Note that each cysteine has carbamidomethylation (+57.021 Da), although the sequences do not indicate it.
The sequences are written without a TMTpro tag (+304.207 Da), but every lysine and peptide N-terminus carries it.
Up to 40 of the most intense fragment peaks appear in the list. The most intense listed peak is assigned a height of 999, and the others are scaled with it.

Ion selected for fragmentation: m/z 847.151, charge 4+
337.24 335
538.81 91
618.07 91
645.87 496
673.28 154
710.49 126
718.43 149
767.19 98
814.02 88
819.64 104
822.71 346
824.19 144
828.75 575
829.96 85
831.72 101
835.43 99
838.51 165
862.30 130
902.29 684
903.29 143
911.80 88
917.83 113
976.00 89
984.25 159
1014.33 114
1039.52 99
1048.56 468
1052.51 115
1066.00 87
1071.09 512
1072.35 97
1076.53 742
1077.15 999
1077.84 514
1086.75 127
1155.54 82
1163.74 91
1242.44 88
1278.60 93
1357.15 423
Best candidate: RPDGEGCVDENECQTKPGICENGR (prob. 99%)
Molecular formula: C123[13C]14H223N39[15N]4O50S3 | Intensity explained: 71% | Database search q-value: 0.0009 | From protein: Fibrillin-1 (FBN1, P35555)
Identified fragments:
| m/z | ion |
|---|---|
| 337.24 | b3^2 |
| 538.81 | b7^2 |
| 618.07 | y5-NH3 |
| 645.87 | b9^2 |
| 673.28 | b3 |
| 710.49 | b10^2 |
| 718.43 | y10^2 |
| 767.19 | b11^2 |
| 822.71 | b12-H2O^2 or b16-H2O^3 |
| 824.19 | y18^3 |
| 828.75 | b16^3 |
| 831.72 | b12^2 |
| 862.30 | y12^2 |
| 902.29 | y8 |
| 903.29 | y8 iso1 |
| 911.80 | b13^2 |
| 917.83 | b19^3 or y13-H2O^2 |
| 976.00 | b14^2 or y23^3 |
| 984.25 | y14^2 |
| 1014.33 | b21^3 |
| 1039.52 | y15-H2O^2 |
| 1048.56 | y15^2 |
| 1071.09 | b23^3 |
| 1076.53 | b7 |
| 1155.54 | y17^2 |
| 1242.44 | b16^2 |
| 1357.15 | y21^2 |

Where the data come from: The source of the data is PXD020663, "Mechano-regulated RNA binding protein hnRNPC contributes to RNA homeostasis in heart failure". Organism: Homo sapiens. Digestion was done with trypsin. MS2 spectra: CID, acquired on Orbitrap Fusion Lumos. Fragment tolerance: 0.5 m/z.